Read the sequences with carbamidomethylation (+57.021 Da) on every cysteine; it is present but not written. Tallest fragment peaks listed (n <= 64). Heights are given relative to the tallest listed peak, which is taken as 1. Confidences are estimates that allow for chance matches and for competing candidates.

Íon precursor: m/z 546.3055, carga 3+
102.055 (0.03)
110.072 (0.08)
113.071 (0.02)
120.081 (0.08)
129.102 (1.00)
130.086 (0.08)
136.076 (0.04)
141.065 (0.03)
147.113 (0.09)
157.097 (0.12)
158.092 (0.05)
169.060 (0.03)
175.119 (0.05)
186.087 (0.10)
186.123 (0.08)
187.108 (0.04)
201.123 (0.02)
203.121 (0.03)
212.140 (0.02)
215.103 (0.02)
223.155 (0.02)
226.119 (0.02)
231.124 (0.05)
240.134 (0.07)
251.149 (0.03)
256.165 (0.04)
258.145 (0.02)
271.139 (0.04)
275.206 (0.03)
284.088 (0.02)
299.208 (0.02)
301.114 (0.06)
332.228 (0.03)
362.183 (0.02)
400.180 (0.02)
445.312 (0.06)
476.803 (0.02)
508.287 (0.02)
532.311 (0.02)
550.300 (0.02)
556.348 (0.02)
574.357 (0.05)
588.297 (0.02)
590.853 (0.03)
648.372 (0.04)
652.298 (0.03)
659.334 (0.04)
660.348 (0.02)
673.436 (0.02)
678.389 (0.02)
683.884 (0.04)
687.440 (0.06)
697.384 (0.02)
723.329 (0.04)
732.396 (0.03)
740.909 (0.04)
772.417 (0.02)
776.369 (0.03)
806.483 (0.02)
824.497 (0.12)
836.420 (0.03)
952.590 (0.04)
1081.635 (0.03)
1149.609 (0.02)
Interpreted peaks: 147.113 y1 | 275.206 y2 | 332.228 y3 | 445.312 y4 | 574.357 y5 | 687.440 y6 | 824.497 y7 | 952.590 y8 | 476.803 y8²⁺ | 1081.635 y9 | 590.853 y10²⁺ | 648.372 y11²⁺ | 683.884 y12²⁺ | 740.909 y13²⁺ | 157.097 b2 | 271.139 b3 | 130.086 y1-NH3 | 556.348 y5-H2O | 806.483 y7-H2O | 532.311 y9-H2O²⁺ | 732.396 y13-NH3²⁺ | 129.102 a2 | 158.092 int NA-CO | 186.087 int NA | 186.123 int GK | 187.108 int DV-CO | 215.103 int DV | 223.155 int HL-CO | 240.134 int EK-H2O | 251.149 int HL | 258.145 int EK | 299.208 int LGK | 301.114 int NAD | 400.180 int VNAD | 508.287 int EKHL | 102.055 immonium E | 110.072 immonium H
Peptide: GVNADVEKHLELGKK [0.99]
Formula: C71H121N21O23
Theoretical neutral mass: 1635.8944 Da
Precursor mass error: +0.2 ppm
Matched intensity: 77%
Backbone bonds with an ion: 13 of 14
Source protein: DnaJ homolog subfamily C member 3 (DNAJC3, Q13217)
Residues: 32-46
Organism: Homo sapiens
Precursor neutral mass: 1635.895 Da
Residues the ladder does not order: G1-V2

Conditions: This one is from Homo sapiens. Conditions of this sample: material: fibroblast cells; treatment: interleukin 1-beta; extract: nuclear protein fraction; method: data-dependent LC-MS/MS, Q Exactive, label-free. Fragmentation = HCD.